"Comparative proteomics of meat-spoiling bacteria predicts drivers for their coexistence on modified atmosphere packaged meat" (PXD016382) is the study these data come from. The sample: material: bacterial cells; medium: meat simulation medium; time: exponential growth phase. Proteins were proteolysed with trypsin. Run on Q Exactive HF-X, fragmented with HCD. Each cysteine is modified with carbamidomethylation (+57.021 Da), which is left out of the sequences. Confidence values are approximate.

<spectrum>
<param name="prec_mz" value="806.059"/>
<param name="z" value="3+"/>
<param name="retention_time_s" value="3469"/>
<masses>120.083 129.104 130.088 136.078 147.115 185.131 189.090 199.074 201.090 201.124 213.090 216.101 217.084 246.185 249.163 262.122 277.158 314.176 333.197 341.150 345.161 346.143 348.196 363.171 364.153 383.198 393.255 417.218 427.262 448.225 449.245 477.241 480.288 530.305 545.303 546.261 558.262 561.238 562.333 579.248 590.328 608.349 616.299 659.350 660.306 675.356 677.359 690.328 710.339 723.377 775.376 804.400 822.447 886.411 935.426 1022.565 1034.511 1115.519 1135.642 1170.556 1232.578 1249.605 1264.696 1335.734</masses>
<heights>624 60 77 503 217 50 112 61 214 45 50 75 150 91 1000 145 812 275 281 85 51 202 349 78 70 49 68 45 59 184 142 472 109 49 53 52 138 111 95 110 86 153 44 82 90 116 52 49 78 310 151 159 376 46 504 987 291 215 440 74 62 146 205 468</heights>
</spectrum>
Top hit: ADLIHCPFFSLPDQPMDGEVK, 0.90
Modifications: only the fixed ones
Formula: C108H162N26O33S2
Backbone bonds with an ion: 5 of 20
Order taken from the database: A1-C6, P7-L11, P12-Q14, P15-E19
Peak labels:
m/z 120.083: imm(F)
m/z 129.104: y1-H2O
m/z 130.088: y1-NH3
m/z 147.115: y1
m/z 246.185: y2
m/z 558.262: y10²⁺
m/z 660.306: y6-H2O
m/z 710.339: b6
m/z 775.376: y7
m/z 886.411: y8-NH3
m/z 1115.519: y10
m/z 1170.556: b10-H2O
Likely also present: YLAEISLVDQSFVK, charge 2, m/z 806.44; its peaks: b2 277.158, b3 348.196, y3 393.255, b4 477.241, y4 480.288, b5 590.328, y5 608.349, b6 677.359, y6 723.377, y7 822.447, y9 1022.565, y11 1264.696, y12 1335.734